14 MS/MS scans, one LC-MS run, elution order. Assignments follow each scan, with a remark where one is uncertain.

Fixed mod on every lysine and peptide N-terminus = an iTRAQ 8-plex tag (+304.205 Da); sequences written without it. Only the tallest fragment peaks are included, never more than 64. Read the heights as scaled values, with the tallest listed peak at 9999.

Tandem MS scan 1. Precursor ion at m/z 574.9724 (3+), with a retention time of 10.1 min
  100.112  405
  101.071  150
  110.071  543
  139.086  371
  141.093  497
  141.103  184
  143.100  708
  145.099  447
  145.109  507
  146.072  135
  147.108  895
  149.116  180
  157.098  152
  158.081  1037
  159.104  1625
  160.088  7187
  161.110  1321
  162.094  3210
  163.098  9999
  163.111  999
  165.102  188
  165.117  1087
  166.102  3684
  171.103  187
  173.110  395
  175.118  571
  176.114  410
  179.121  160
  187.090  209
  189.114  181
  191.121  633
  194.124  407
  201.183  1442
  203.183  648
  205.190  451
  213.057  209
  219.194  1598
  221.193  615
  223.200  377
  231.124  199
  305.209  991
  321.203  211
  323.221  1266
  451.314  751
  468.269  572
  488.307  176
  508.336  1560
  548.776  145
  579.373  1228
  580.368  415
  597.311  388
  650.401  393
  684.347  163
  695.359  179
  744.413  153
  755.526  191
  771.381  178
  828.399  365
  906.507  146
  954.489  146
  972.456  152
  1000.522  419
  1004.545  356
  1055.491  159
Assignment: YESSGSGTAAGK (90%)
Modified residues: only the fixed ones | Protein match: Fructose-bisphosphate aldolase (A0A3Q1ERN4) | Residues: 343-354 | Order not shown by the fragments: S6-G7
Fragment assignments: 305.21 is whole tag; 451.31 is y1; 468.27 is b1; 508.34 is y2; 579.37 is y3; 597.31 is b2; 650.40 is y4; 684.35 is b3; 771.38 is b4; 828.40 is b5; 972.46 is b7; 1055.49 is b8-18

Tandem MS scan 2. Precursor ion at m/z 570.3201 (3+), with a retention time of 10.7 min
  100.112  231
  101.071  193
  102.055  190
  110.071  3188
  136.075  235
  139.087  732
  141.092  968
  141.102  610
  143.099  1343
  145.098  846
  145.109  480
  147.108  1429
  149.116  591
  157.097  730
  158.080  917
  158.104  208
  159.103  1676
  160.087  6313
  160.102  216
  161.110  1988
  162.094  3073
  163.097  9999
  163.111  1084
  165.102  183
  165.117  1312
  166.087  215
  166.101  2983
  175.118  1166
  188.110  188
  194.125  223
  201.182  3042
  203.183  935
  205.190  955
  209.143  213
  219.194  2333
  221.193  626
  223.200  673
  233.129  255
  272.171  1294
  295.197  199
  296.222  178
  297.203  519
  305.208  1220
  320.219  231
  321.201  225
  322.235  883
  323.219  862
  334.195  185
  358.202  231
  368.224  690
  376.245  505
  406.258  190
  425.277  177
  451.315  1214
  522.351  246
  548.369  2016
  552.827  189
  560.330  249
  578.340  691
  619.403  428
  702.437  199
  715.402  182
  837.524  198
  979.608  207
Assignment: ATTHEVM[Oxidation]APK (60%) / ATTHEIM[Oxidation]GPK (30%)
Fragment assignments for the leading candidate: 102.06 is imm(E); 110.07 is imm(H); 305.21 is whole tag; 358.20 is b4^2+; 376.25 is b1; 451.32 is y1; 548.37 is y2; 560.33 is b3-18; 578.34 is b3; 619.40 is y3; 702.44 is y4-64; 715.40 is b4

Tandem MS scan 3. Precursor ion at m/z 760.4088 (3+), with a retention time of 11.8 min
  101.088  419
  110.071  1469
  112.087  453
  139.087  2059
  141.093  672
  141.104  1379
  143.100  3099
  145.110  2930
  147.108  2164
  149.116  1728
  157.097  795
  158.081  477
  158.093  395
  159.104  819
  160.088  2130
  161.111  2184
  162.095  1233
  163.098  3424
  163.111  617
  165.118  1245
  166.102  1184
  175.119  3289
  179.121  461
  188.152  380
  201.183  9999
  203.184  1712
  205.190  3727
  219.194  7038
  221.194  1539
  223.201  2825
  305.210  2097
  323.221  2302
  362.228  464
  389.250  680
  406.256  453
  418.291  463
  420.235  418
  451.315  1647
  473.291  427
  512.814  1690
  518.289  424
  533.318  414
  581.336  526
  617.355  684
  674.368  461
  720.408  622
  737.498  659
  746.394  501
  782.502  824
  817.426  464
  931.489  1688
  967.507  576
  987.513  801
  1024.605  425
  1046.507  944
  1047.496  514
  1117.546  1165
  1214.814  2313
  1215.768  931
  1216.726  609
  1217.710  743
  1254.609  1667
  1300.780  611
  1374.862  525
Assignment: none found

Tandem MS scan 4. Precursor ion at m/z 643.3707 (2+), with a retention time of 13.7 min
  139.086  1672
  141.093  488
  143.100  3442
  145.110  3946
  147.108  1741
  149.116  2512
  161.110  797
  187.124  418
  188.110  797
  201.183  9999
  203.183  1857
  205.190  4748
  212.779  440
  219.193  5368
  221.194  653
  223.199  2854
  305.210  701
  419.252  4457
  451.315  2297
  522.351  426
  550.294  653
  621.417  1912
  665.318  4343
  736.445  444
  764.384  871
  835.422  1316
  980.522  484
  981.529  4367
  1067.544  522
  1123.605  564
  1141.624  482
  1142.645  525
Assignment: unknown

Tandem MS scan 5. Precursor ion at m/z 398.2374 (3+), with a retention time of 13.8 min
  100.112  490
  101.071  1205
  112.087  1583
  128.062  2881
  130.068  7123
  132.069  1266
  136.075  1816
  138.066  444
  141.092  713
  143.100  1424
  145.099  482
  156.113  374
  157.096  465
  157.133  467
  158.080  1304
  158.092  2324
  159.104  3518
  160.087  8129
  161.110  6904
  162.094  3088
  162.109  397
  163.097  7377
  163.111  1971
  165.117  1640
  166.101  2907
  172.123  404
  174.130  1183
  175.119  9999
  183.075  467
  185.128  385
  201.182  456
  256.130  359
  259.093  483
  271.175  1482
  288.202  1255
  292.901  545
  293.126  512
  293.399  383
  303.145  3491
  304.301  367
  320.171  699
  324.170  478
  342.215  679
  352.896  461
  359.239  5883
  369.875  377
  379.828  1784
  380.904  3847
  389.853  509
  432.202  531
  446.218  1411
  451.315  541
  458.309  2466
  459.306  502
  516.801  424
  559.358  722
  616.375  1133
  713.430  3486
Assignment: unknown

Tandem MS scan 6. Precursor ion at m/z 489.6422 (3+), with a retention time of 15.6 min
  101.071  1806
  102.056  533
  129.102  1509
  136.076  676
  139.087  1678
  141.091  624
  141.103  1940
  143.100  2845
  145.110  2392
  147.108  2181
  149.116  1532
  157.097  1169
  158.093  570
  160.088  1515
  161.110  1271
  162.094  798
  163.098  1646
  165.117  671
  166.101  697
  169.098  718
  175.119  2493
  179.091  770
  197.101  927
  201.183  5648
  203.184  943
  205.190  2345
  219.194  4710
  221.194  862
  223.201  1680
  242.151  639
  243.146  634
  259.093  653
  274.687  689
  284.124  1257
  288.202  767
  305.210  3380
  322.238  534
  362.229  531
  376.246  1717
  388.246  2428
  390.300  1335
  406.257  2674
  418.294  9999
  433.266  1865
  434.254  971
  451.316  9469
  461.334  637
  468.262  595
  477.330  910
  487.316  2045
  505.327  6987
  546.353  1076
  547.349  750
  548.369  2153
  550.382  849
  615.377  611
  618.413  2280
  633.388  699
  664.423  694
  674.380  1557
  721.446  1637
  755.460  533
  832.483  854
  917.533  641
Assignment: TVIQGGGVK (98%)
Modified residues: only the fixed ones | Order not shown by the fragments: none
Fragment assignments: 101.07 is imm(Q); 305.21 is whole tag; 406.26 is b1; 451.32 is y1; 477.33 is a2; 487.32 is b2-18; 505.33 is b2; 550.38 is y2; 618.41 is b3; 664.42 is y4; 721.45 is y5; 832.48 is y6-17; 917.53 is b7

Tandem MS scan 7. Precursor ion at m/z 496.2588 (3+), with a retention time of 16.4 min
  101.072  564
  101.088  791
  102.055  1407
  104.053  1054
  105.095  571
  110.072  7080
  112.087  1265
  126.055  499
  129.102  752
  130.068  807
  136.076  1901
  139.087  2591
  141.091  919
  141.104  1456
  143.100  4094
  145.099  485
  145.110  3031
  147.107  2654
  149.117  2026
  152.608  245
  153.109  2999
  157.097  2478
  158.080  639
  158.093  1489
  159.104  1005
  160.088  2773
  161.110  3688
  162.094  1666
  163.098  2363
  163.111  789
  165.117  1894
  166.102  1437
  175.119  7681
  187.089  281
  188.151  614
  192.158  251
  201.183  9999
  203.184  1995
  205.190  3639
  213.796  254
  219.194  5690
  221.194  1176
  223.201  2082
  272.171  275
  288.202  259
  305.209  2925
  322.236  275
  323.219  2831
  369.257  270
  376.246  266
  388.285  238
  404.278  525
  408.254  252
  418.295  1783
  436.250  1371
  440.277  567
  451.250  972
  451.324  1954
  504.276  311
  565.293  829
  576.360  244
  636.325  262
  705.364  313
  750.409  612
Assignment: MEAERDYLR (55%) / something else (45%)
Fragment assignments: 102.06 is imm(E); 104.05 is imm(M); 112.09 is imm(R-17); 136.08 is imm(Y); 158.09 is y1-17; 175.12 is y1; 288.20 is y2; 305.21 is whole tag; 408.25 is a1; 436.25 is b1; 565.29 is b2; 636.33 is b3; 705.36 is y5-17

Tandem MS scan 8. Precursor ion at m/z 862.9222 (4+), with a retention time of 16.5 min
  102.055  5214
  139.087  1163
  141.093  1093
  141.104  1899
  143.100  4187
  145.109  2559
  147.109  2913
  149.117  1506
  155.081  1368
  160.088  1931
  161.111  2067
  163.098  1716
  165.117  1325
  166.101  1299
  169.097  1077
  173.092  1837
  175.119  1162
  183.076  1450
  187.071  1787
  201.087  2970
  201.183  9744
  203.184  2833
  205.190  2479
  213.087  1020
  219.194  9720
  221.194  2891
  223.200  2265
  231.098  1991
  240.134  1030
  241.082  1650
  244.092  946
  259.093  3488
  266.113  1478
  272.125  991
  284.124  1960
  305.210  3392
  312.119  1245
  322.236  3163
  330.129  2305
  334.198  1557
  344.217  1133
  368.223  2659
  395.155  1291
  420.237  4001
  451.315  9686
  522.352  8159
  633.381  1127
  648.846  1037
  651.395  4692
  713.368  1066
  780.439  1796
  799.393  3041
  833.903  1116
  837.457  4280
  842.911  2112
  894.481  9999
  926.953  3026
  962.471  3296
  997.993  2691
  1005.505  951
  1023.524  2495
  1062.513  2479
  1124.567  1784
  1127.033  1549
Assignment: not identified
Some peaks fit a peptide that may have been co-isolated: DGEEEKEGDSPAAAEEATEGGEEAK/4 at m/z 862.67, with 451.32 is y1; 522.35 is y2; 651.40 is y3; 780.44 is y4; 837.46 is y5; 894.48 is y6; 1023.52 is y7; 1124.57 is y8

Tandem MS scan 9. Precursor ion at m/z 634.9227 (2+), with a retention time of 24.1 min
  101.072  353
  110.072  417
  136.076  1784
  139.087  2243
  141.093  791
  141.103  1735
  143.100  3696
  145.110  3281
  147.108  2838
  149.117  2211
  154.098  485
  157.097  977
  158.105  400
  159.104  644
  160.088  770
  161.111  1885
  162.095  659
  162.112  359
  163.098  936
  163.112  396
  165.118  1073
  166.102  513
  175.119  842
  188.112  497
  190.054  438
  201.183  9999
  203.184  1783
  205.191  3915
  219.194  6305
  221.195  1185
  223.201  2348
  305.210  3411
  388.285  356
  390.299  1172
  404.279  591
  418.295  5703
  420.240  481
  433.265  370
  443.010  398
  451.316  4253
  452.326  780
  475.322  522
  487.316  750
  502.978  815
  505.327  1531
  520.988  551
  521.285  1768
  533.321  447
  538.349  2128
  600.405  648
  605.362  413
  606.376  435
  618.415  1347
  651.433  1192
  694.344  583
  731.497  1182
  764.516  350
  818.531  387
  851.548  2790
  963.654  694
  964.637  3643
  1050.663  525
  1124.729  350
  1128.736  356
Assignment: no confident match

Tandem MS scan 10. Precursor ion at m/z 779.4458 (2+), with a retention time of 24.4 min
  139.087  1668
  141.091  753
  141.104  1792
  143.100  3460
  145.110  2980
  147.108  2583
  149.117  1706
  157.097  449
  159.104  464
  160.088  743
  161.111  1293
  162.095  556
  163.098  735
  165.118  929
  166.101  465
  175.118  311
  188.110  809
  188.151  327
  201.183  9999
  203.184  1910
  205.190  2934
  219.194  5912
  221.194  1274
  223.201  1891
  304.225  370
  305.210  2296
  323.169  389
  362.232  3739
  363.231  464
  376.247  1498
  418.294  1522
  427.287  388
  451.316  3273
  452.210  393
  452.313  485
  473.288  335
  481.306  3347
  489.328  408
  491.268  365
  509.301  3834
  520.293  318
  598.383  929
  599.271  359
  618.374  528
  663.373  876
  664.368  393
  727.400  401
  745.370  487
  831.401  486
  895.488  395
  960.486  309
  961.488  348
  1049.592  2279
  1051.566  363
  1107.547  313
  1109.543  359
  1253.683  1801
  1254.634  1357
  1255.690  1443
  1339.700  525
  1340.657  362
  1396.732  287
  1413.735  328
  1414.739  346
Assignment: GFPGPAEFK (70%) / something else (30%)
Fragment assignments: 305.21 is whole tag; 323.17 is internal PGPA; 362.23 is b1; 451.32 is y1; 452.21 is internal PGPAE; 481.31 is a2; 509.30 is b2; 598.38 is y2; 663.37 is b4; 1049.59 is y7

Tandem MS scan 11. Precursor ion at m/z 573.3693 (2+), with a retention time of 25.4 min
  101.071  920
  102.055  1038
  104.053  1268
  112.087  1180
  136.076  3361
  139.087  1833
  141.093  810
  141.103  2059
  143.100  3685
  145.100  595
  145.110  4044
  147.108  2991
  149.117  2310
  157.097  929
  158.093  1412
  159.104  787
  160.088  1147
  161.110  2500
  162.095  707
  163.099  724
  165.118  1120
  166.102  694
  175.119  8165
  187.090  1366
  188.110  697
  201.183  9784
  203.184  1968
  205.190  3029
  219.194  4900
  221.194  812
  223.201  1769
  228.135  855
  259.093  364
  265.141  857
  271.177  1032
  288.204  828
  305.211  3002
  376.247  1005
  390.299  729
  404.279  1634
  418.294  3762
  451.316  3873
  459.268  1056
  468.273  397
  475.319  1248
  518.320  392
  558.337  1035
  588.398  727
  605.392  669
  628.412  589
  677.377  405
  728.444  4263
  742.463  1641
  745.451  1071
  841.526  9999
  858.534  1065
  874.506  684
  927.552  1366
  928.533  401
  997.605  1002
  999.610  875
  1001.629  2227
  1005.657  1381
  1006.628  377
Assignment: LGIVGNIR (85%) / something else (15%)
Modified residues: only the fixed ones | Order not shown by the fragments: G5-N6
Fragment assignments: 112.09 is imm(R-17); 158.09 is y1-17; 175.12 is y1; 271.18 is y2-17; 288.20 is y2; 305.21 is whole tag; 390.30 is a1; 418.29 is b1; 459.27 is y4; 475.32 is b2; 558.34 is y5; 588.40 is b3; 728.44 is y7; 858.53 is b6

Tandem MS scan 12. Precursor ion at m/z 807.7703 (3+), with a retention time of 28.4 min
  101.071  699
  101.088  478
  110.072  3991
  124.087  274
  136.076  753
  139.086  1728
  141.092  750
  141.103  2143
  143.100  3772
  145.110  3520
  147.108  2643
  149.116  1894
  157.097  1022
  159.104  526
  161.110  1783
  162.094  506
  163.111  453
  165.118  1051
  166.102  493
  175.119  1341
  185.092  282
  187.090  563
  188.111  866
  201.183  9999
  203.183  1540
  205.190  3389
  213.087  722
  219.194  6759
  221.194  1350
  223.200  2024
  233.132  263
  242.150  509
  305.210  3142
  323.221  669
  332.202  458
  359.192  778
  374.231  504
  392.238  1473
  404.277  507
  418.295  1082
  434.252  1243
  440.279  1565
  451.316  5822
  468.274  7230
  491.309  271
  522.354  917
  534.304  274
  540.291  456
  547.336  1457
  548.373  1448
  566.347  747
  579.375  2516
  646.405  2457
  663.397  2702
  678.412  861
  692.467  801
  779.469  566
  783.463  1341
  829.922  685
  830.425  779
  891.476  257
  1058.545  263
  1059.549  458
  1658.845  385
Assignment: unknown

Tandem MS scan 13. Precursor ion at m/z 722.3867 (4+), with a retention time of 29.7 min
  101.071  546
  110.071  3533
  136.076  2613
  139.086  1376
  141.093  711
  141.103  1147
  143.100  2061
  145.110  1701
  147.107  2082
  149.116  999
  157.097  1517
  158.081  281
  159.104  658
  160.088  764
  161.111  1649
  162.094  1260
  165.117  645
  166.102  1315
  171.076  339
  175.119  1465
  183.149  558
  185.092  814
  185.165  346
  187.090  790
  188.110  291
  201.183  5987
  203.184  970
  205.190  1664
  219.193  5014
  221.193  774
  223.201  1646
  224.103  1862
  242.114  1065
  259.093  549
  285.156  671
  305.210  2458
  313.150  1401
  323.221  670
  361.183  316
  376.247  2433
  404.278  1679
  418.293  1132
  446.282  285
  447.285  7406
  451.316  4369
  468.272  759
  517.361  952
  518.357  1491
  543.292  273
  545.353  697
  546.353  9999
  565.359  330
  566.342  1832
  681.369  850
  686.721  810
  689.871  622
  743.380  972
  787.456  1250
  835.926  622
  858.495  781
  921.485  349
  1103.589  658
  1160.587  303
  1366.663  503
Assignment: unassigned

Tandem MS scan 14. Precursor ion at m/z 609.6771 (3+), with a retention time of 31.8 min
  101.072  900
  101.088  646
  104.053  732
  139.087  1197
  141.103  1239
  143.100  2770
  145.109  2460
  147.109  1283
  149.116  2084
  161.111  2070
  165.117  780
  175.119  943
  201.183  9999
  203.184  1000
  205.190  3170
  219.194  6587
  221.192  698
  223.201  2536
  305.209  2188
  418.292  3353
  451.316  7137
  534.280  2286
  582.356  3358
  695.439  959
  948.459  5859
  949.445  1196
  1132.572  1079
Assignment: DNLADDLALMK (99%)
Modified residues: only the fixed ones | Protein match: Peripherin (A0A3Q1EPX6) | Residues: 200-210 | Order not shown by the fragments: D1-N2, L3-D6, L7-A8
Fragment assignments: 104.05 is imm(M); 305.21 is whole tag; 451.32 is y1; 534.28 is b2; 582.36 is y2; 695.44 is y3; 948.46 is b6; 1132.57 is b8

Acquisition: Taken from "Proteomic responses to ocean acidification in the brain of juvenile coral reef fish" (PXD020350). Species: Acanthochromis polyacanthus. Whole brain proteins from AllPrep flow-through, acetone precipitated, urea lysis, trypsin digestion, Sep-Pak desalting, iTRAQ 8-plex labelling of pooled samples, SCX fractionation into 15 fractions, nanoLC-MS/MS on Q Exactive HF, positive mode, top-10 HCD, three technical replicates. Conditions of this sample: material: whole brain; time: juvenile, 5 weeks old; extract: protein, tryptic peptides, SCX fractionated; mixed channels: control and elevated CO2 (short-term, long-term, inter-generational) for sensitive and tolerant parental phenotypes. The digesting enzyme was trypsin. The peptides were measured on Q Exactive HF.